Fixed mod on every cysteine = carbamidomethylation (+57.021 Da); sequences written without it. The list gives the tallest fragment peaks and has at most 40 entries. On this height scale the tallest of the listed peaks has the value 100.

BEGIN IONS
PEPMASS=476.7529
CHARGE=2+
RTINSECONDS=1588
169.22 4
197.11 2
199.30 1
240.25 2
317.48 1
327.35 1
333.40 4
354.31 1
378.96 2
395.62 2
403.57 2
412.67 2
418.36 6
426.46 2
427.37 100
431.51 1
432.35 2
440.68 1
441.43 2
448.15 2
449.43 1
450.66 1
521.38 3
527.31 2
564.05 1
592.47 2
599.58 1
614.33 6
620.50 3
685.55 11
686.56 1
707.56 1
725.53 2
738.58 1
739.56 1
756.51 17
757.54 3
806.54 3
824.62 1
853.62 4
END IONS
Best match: VPAASGHWK
Confidence: 99%
Lower-ranked matches: none
PTMs: none | Monoisotopic mass: 951.4926 Da | Error: -1.5 ppm | Protein's organism: Drosophila melanogaster | Stretches of unproven order: G6-H7
Assignments: 333.40 y2+ | 527.31 y4+ | 614.33 y5+ | 685.55 y6+ | 756.51 y7+ | 378.96 y7++ | 853.62 y8+ | 427.37 y8++ | 620.50 b7+ | 806.54 b8+ | 418.36 y8-H2O++ | 169.22 a2+ | 686.56 y6+ 13C | 757.54 y7+ 13C

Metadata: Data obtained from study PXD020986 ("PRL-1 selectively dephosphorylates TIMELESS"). Derived from Drosophila melanogaster. Sample details: strain: S2; material: cells, immunoprecipitated gel band. enzyme=trypsin. How were the spectra acquired? On LTQ Orbitrap Elite, using CID. The fragment scans are low resolution (about ±0.5 m/z).